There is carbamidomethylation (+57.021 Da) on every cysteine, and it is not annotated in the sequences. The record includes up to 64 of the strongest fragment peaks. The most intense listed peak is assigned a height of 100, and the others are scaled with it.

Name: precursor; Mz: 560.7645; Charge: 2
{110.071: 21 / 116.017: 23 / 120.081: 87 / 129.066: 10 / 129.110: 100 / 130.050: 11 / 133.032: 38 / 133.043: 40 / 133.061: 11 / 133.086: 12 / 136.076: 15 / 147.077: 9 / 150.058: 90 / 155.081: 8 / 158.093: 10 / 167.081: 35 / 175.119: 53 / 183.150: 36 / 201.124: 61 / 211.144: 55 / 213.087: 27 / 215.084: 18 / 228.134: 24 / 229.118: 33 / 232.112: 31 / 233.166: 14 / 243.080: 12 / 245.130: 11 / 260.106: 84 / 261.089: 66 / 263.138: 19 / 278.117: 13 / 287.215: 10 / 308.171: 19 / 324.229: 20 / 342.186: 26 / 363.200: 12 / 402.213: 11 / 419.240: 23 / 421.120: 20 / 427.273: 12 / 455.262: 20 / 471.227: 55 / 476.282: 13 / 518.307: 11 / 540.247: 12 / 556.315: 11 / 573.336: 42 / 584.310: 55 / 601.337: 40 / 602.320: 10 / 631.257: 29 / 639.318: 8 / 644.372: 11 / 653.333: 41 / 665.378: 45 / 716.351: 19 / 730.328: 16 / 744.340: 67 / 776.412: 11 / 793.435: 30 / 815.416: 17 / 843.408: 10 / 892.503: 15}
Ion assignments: 150.06 (y1) | 260.11 (y2-H2O) | 744.34 (b6) | 261.09 (y2-NH3) | 211.14 (b2) | 471.23 (int(PLME)) | 584.31 (b5) | 133.04 (imm. C(cam)) | 183.15 (a2) | 631.26 (int(PLMEC)) | 342.19 (int(PLM)) | 421.12 (int(MEC)) | 324.23 (b3) | 716.35 (a6) | 815.42 (a7) | 730.33 (int(PLMECV)) | 278.12 (y2) | 556.32 (a5) | 843.41 (b7)
Candidate: LPLMECVQM, probability 99%
Error: +1.6 ppm
Intensity explained: 40%
Bonds covered: 6 of 8
Precursor neutral mass: 1119.514 Da
Cleavage: one end was not made by the enzyme

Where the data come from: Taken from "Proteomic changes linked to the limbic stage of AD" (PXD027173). The sample was sourced from Homo sapiens. Experimental condition: material: brain tissue, entorhinal cortex; clinical group: Alzheimer's disease (Braak stage III-IV); extract: NAS-d3 chemical acetylation, unenriched peptides (global proteome and acetylome). For digestion, trypsin was used. The instrument in this experiment was Q Exactive HF; ions were fragmented by HCD.